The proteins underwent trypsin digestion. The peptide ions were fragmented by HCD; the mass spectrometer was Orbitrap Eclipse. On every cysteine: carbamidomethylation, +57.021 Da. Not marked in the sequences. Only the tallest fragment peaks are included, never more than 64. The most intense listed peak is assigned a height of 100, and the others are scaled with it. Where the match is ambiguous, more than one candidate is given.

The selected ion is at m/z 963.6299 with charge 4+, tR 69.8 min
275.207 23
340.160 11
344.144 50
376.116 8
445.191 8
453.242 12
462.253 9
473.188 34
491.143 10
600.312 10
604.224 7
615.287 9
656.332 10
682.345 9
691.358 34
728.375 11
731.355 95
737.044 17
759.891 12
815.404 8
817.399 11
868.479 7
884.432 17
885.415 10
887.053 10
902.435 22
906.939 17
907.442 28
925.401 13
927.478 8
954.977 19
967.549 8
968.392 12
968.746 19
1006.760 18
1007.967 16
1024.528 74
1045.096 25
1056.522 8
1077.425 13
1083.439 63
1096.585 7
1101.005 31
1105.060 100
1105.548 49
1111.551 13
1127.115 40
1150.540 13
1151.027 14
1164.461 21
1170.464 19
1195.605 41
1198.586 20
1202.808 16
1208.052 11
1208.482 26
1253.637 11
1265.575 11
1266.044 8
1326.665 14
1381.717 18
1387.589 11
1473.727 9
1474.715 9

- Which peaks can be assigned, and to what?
  1083.439 (y28(3+)) | 344.144 (b3) | 1127.115 (y29(3+)) | 473.188 (b4) | 691.358 (y12(2+)) | 1101.005 (y19(2+)) | 1208.482 (y31(3+)) | 1045.096 (y27(3+)) | 275.207 (y2) | 1006.760 (y26(3+)) | 1381.717 (y12) | 1007.967 (y17(2+)) | 1150.540 (y20(2+)) | 925.401 (y24(3+)) | 759.891 (y13(2+)) | 817.399 (y14(2+)) | 1387.589 (y24(2+)) | 1265.575 (y22(2+)) | 1208.052 (y21(2+)) | 491.143 (int. DEMD) | 656.332 (y5) | 887.053 (y23(3+)) | 682.345 (y12-H2O(2+)) | 445.191 (a4) | 376.116 (int. DEM) | 967.549 (y8) | 604.224 (b5) | 868.479 (y7) | 1096.585 (y9)

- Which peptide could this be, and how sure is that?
  DLDEMDDDEDEDDVGEHEDDHPGMEVVLHEDKK, almost certain, 99%
Likely co-fragmented peptide: IPNQFQSSPPVPGDESVK, charge 2, m/z 963.48; its peaks: 453.242 (b4) | 462.253 (y4) | 600.312 (b5) | 728.375 (b6) | 731.355 (y7) | 815.404 (b7) | 902.435 (b8) | 927.478 (y9) | 1024.528 (y10) | 1195.605 (b11) | 1198.586 (y12) | 1473.727 (y14)